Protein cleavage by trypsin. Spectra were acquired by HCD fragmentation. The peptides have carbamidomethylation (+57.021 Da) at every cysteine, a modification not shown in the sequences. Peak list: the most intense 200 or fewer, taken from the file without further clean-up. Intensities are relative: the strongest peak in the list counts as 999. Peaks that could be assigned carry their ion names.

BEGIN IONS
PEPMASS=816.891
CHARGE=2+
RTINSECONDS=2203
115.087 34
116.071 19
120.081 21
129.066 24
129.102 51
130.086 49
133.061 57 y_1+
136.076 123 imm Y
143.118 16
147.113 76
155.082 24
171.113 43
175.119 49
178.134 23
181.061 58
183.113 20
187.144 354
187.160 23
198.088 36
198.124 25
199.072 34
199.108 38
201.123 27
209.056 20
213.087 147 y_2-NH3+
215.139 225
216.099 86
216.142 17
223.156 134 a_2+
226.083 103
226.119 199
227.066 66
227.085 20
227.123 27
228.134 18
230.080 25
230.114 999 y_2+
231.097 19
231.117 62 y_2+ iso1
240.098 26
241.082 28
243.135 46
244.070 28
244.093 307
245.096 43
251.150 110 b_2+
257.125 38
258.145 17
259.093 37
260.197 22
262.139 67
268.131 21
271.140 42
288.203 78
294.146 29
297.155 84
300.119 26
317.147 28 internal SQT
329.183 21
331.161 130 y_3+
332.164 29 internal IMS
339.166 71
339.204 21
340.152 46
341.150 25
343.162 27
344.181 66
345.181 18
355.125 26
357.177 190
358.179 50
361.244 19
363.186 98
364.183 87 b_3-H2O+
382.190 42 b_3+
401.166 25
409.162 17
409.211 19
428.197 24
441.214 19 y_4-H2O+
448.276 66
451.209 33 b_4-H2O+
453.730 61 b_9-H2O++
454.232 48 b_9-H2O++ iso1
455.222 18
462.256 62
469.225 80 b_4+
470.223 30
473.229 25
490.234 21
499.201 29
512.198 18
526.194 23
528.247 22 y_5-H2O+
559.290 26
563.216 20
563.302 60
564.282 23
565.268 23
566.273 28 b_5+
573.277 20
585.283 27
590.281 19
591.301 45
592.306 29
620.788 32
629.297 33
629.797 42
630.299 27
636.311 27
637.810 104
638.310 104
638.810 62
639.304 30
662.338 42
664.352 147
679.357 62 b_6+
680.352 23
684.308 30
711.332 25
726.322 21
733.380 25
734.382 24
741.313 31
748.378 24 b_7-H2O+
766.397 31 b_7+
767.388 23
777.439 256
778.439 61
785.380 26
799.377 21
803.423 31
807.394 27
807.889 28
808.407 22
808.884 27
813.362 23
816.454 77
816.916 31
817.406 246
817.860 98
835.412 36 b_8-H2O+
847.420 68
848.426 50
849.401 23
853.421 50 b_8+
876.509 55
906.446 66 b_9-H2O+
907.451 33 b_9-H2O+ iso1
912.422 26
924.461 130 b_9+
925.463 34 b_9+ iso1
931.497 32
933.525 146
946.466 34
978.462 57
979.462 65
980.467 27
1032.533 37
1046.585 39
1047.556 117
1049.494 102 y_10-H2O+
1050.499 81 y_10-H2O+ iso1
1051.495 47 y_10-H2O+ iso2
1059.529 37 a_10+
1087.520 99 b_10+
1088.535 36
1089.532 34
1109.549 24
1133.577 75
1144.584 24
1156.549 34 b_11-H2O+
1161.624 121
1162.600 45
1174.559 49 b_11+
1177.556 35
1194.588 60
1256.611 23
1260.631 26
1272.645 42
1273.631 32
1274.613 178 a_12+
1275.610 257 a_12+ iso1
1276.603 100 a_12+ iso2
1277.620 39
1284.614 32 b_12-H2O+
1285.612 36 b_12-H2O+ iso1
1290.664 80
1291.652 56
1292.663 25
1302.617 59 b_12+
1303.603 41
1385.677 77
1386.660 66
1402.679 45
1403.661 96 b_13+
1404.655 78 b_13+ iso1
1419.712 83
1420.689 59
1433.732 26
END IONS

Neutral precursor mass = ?
Using (m/z − 1.00728) × 2, the mass is 1631.767 Da.

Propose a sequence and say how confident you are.
HIMSPISSAYSQTPN [99%]

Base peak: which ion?
Peak at m/z 230.114, assigned y_2+: the last 2 residues (PN), charge 1+.

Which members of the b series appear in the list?
b2, b3, b4, b5, b6, b7, b8, b9, b10, b11, b12 and b13.